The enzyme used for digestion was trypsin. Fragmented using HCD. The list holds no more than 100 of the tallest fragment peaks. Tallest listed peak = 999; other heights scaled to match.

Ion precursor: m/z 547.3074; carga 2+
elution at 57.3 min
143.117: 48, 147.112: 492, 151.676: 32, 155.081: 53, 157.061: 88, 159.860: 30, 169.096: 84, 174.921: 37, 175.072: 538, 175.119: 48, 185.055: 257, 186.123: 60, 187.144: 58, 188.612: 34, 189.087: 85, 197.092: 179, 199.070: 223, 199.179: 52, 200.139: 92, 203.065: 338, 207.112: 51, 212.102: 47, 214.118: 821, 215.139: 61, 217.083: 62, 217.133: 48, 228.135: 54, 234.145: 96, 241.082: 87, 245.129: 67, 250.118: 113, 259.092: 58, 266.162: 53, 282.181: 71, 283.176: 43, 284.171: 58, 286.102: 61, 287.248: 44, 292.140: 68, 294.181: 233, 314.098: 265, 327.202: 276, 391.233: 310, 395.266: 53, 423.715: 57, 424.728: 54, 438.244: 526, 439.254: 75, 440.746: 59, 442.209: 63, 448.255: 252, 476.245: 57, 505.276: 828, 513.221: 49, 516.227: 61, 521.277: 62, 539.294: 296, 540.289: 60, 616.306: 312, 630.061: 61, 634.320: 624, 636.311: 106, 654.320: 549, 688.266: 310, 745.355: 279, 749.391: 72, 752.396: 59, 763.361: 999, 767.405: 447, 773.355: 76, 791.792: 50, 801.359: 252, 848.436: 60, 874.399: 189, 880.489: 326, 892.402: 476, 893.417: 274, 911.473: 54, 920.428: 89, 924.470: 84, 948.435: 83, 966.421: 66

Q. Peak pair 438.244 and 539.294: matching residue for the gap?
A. The observed gap, 101.050, agrees with the residue mass of threonine (T), 101.048.

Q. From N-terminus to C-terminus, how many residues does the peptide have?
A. A total of 10 residues.

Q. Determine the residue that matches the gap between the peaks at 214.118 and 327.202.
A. The residue matching the gap of 113.084 is leucine or isoleucine (L/I), residue mass 113.084.

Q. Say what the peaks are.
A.
y1: 147.11
a2: 186.12
b2-NH3: 197.09
b2: 214.12
y2-H2O: 266.16
y2: 284.17
int(PGH): 292.14
b3: 327.20
y4: 438.24
y8^2: 440.75
y5-H2O: 521.28
y5: 539.29
y6-H2O: 636.31
y6: 654.32
y7-H2O: 749.39
y7: 767.41
y8: 880.49

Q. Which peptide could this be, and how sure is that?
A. VNLLDTPGHK
Match probability: 0.90
Probable co-eluting peptide: DSEEEGGPFK (2+), giving b2 203.07, y2 294.18, y3 391.23, y4 448.26, y5 505.28, y6 634.32, y7 763.36, y8 892.40